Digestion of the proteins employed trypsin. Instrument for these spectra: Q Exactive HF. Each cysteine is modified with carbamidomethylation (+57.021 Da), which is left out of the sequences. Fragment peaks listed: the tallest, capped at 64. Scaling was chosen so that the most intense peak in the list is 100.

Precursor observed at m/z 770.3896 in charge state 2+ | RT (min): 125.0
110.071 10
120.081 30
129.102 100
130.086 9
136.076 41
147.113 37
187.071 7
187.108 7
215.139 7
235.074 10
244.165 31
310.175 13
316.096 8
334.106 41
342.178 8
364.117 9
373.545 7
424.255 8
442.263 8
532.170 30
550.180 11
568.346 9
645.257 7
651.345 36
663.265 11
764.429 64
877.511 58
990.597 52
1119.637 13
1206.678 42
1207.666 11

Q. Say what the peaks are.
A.
y1-H2O	129.102
y1-NH3	130.086
imm Y	136.076
y1	147.113
b2	187.071
int(M[Oxidation]S)	235.074
y2	310.175
b3-H2O	316.096
b3	334.106
int(LNN)	342.178
int(M[Oxidation]SE)	364.117
b5-H2O	532.170
b5	550.180
b6-H2O	645.257
y5	651.345
b6	663.265
y6	764.429
y7	877.511
y8	990.597
y9	1119.637
y10	1206.678

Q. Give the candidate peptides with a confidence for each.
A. DAM[Oxidation]SEIILNNLYK
ID confidence: 99%